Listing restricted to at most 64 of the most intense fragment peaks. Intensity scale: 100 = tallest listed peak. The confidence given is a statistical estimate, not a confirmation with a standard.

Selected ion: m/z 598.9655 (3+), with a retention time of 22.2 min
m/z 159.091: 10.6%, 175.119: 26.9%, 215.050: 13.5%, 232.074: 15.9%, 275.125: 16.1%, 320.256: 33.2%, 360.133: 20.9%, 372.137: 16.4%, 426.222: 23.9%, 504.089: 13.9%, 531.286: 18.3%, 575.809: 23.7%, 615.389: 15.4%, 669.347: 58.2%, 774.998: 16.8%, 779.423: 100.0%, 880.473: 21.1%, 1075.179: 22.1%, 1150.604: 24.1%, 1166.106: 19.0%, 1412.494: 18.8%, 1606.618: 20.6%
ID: AC[Carbamidomethyl]QVWAAQTPQKHNR
Match probability: 99%
Mods: carbamidomethylation on C2; Theoretical neutral mass: 1793.8744 Da; Intensity explained: 52%; Backbone bonds with an ion: 7 of 14; Source protein: Plasminogen (plg, A0A1S3S8H0); Residues: 294-308; Residues the ladder does not order: A1-C2, V4-W5, A6-Q8, P10-K12, H13-N14
Labelled peaks:
ion	m/z
imm(W)	159.09
y1	175.12
b2	232.07
b3	360.13
y3	426.22
y9-H2O(2+)	531.29
y10(2+)	575.81
y6	779.42
y7	880.47
y10	1150.60

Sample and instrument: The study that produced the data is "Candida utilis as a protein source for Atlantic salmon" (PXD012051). The sample analysed here came from Salmo salar. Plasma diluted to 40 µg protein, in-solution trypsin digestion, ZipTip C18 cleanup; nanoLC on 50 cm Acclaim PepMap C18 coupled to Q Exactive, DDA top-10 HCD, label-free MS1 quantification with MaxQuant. The peptides come from proteins digested with trypsin. Mass spectrometer used: Q Exactive.